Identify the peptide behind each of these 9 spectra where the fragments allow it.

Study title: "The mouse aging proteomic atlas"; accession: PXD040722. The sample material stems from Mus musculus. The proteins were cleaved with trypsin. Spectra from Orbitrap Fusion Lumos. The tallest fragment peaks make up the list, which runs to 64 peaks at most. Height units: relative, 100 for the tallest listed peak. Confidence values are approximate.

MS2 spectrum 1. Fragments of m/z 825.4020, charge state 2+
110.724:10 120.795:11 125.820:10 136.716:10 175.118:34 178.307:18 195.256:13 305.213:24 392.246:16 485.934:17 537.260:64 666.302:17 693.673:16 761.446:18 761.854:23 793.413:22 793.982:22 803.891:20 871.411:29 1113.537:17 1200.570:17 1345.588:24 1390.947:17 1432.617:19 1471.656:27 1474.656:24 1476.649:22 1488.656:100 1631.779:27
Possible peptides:
* (tmtpro)-SSM(diox)TQLESSTSR (confidence 85%)
Monoisotopic mass: 1648.7899 Da
Protein: Titin (Ttn, A2ASS6)
What each peak is: 175.118 y1, 537.260 y5, 666.302 y6, 392.246 b1, 871.411 b5, 1113.537 b7, 1200.570 b8, 305.213 cleaved tag

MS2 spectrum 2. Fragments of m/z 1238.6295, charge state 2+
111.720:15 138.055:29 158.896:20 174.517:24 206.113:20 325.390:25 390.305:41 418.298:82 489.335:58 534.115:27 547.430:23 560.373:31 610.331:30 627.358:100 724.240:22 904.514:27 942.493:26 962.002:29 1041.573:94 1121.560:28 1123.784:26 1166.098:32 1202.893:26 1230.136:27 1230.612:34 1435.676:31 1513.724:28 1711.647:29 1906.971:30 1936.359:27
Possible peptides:
* (tmtpro)-LAAQESSEAEDVTVDRGPVAQ (confidence 90%)
Monoisotopic mass: 2475.2414 Da
Protein: WASH complex subunit 2 (Washc2, Q6PGL7)
What each peak is: 627.358 y6, 942.493 y9, 1041.573 y10, 418.298 b1, 489.335 b2, 560.373 b3, 904.514 b6, 1435.676 b11, 610.331 y6-NH3, 1121.560 b19-NH3²⁺, 390.305 a1, 1230.136 precursor-NH3²⁺

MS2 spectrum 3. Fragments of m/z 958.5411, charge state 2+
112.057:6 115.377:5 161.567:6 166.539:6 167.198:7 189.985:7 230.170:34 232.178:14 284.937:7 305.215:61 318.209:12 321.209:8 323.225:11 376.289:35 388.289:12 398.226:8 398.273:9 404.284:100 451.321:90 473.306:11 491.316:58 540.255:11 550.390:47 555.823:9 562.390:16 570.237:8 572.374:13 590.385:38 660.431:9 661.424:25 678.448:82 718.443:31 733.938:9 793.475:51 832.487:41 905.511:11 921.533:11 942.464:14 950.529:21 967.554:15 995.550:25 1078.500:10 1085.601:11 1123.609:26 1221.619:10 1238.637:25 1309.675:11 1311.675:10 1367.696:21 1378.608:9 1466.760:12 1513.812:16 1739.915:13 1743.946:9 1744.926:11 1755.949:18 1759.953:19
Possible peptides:
* (tmtpro)-VSVQNYQN(deam)QVK(tmtpro) (confidence 99%)
Monoisotopic mass: 1915.0660 Da
Protein: N-fatty-acyl-amino acid synthase/hydrolase PM20D1 (Pm20d1, Q8C165)
What each peak is: 451.321 y1, 550.390 y2, 678.448 y3, 793.475 y4, 921.533 y5, 404.284 b1, 491.316 b2, 590.385 b3, 718.443 b4, 832.487 b5, 995.550 b6, 1123.609 b7, 1238.637 b8, 661.424 y3-NH3, 1309.675 y8-NH3, 473.306 b2-H2O, 572.374 b3-H2O, 1221.619 b8-NH3, 376.289 a1, 562.390 a3, 967.554 a6, 305.215 cleaved tag

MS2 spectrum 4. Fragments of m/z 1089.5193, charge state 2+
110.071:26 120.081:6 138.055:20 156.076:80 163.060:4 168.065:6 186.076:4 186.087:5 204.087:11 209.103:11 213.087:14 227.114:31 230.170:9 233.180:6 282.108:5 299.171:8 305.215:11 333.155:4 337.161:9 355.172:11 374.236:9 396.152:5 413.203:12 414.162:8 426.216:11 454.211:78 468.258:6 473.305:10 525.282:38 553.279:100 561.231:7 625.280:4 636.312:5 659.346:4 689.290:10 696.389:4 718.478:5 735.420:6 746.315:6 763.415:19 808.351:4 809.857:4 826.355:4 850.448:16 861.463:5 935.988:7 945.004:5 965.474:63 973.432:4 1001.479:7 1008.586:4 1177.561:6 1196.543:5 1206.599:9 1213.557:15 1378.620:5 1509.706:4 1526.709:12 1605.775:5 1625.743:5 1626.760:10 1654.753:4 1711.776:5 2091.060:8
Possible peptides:
* [+304.2071]-C[+45.9877]VPLSDPDSNFQGLQAH (confidence 90%)
Protein: GDH/6PGL endoplasmic bifunctional protein (H6pd, Q8CFX1)
What each peak is: 156.076 y1, 227.114 y2, 355.172 y3, 468.258 y4, 525.282 y5, 1001.479 y9, 1213.557 y11, 1625.743 y15, 454.211 b1, 553.279 b2, 763.415 b4, 850.448 b5, 965.474 b6, 1177.561 b8, 1378.620 b10, 209.103 y2-H2O, 337.161 y3-H2O, 636.312 y6-NH3, 1196.543 y11-NH3, 426.216 a1, 735.420 a4, 186.087 internal QG, 213.087 internal DP, 299.171 internal QGL, 333.155 internal FQG, 413.203 internal PLSD, 414.162 internal PDSN, 561.231 internal PDSNF, 625.280 internal PLSDPD, 689.290 internal PDSNFQ, 110.071 immonium H, 120.081 immonium F, 305.215 cleaved tag

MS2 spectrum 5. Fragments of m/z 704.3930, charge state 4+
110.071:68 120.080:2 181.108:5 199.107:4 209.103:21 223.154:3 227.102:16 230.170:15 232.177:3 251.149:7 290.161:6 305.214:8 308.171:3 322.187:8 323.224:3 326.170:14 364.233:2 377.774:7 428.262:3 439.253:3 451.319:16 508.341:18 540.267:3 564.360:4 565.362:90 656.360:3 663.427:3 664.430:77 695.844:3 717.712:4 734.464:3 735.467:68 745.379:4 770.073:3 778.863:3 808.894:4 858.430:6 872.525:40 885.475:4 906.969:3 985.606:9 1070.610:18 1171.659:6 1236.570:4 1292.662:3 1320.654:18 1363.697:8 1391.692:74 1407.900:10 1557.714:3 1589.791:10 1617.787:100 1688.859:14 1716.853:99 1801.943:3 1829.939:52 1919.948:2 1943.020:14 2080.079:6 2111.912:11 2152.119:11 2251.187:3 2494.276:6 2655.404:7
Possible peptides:
* [+304.2071]-K[+304.2071]W[+31.9898]DTC[+45.9877]APEVILHAVGGK[+304.2071] (confidence 40%)
What each peak is: 451.319 y1, 508.341 y2, 565.362 y3, 664.430 y4, 735.467 y5, 872.525 y6, 985.606 y7, 1070.610 b3, 1171.659 b4, 1320.654 b5, 1391.692 b6, 1617.787 b8, 1716.853 b9, 1829.939 b10, 1943.020 b11, 2080.079 b12, 717.712 b13³⁺, 1292.662 a5, 1363.697 a6, 1589.791 a8, 1688.859 a9, 1801.943 a10, 181.108 internal HA-CO, 199.107 internal PE-CO, 209.103 internal HA, 223.154 internal LH-CO, 227.102 internal PE, 251.149 internal LH, 308.171 internal HAV, 322.187 internal LHA, 326.170 internal PEV, 364.233 internal ILH, 439.253 internal PEVI, 110.071 immonium H, 305.214 cleaved tag

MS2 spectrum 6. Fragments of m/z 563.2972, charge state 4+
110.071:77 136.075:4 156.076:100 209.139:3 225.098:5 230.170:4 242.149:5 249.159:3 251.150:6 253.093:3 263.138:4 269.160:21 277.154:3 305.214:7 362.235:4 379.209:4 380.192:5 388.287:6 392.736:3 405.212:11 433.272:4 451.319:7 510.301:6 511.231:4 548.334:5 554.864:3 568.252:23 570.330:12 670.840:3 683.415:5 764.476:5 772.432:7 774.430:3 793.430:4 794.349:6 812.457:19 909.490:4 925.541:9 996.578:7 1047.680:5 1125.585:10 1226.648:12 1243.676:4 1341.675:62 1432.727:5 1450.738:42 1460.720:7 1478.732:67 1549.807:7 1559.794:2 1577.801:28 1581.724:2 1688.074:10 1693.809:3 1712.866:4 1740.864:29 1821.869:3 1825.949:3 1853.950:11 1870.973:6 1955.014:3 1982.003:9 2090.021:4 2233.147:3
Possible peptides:
* [+304.2071]-GC[+45.9877]GPEK[+304.2071]DHVYLQLH (confidence 90%)
Protein: Succinate dehydrogenase [ubiquinone] flavoprotein subunit, mitochondrial (Sdha, Q8K2B3)
What each peak is: 156.076 y1, 269.160 y2, 510.301 y4, 772.432 y6, 909.490 y7, 793.430 y10²⁺, 362.235 b1, 511.231 b2, 568.252 b3, 794.349 b5, 1226.648 b6, 1341.675 b7, 1478.732 b8, 1577.801 b9, 1740.864 b10, 1853.950 b11, 1982.003 b12, 251.150 y2-H2O, 379.209 y3-H2O, 380.192 y3-NH3, 1460.720 b8-H2O, 1559.794 b9-H2O, 1450.738 a8, 1549.807 a9, 1712.866 a10, 1825.949 a11, 1125.585 precursor²⁺, 225.098 internal DH-CO, 242.149 internal LQ, 249.159 internal YL-CO, 253.093 internal DH, 263.138 internal VY, 277.154 internal YL, 405.212 internal YLQ, 548.334 internal K[+304.2071]D, 774.430 internal PEK[+304.2071]D, 110.071 immonium H, 136.075 immonium Y, 305.214 cleaved tag

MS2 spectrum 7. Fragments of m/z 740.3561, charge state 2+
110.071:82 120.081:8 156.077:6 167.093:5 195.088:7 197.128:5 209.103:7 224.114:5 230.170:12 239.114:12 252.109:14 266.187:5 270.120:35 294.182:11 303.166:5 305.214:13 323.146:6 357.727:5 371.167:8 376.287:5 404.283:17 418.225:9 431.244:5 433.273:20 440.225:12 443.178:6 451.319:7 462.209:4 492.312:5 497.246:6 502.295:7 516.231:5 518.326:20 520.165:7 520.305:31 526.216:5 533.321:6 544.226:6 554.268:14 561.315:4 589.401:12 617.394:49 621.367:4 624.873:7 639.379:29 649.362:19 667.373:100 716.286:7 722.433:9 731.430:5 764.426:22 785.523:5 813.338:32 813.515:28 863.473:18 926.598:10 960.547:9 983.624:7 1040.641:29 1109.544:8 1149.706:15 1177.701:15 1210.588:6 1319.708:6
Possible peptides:
* [+304.2071]-QSFPPVC[+45.9877]THN (confidence 90%)
Protein: Glycogen [starch] synthase, muscle (Gys1, Q9Z1E4)
What each peak is: 270.120 y2, 371.167 y3, 520.165 y4, 716.286 y6, 813.338 y7, 433.273 b1, 520.305 b2, 667.373 b3, 764.426 b4, 960.547 b6, 1109.544 b7, 1210.588 b8, 252.109 y2-H2O, 502.295 b2-H2O, 649.362 b3-H2O, 492.312 a2, 639.379 a3, 197.128 internal PV, 239.114 internal TH, 294.182 internal PPV, 443.178 internal PPVC[+45.9877], 544.226 internal PPVC[+45.9877]T, 110.071 immonium H, 120.081 immonium F, 305.214 cleaved tag

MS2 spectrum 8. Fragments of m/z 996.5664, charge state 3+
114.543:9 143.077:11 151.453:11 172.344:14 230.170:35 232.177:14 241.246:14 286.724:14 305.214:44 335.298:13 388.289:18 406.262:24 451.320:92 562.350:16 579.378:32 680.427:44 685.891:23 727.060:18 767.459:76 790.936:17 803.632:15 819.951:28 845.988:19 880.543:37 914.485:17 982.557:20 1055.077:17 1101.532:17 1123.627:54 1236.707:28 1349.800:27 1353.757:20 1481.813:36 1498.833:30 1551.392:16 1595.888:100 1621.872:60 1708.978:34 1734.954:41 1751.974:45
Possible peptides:
* (tmtpro)-TK(tmtpro)EEEQQ(deam)RLINELSTQK(tmtpro) (confidence 60%)
* (tmtpro)-TK(tmtpro)EEEQ(deam)QRLINELSTQK(tmtpro) (confidence 30%)
Protein: Myosin-4 (Myh4, Q5SX39)
What each peak is for the first candidate: 451.320 y1, 579.378 y2, 680.427 y3, 767.459 y4, 880.543 y5, 1123.627 y7, 1236.707 y8, 1349.800 y9, 406.262 b1, 1353.757 b6, 819.951 b8²⁺, 1751.974 b9, 562.350 y2-NH3, 1621.872 b8-NH3, 1734.954 b9-NH3, 305.214 cleaved tag

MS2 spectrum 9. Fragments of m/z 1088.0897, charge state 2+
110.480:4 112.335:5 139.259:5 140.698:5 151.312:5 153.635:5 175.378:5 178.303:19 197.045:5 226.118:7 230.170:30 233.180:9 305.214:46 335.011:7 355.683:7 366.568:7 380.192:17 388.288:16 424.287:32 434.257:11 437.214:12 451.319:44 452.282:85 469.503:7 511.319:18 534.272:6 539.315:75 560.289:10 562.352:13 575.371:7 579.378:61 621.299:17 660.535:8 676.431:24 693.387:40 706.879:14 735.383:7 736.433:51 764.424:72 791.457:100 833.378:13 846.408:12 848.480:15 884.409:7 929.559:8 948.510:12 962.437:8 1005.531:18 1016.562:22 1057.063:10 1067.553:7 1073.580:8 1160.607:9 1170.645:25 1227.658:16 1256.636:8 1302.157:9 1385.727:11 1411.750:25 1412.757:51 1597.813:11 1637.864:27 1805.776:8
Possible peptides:
* (tmtpro)-FSPGAPSGPGPQPN(deam)QK(tmtpro) (confidence 99%)
Monoisotopic mass: 2174.1617 Da
Protein: Zyxin (Zyx, Q62523)
What each peak is: 451.319 y1, 579.378 y2, 791.457 y4, 1016.562 y6, 1073.580 y7, 1170.645 y8, 1227.658 y9, 1411.750 y11, 452.282 b1, 539.315 b2, 693.387 b4, 764.424 b5, 948.510 b7, 1005.531 b8, 562.352 y2-NH3, 424.287 a1, 511.319 a2, 736.433 a5, 226.118 internal PQ, 380.192 internal PGPQ, 305.214 cleaved tag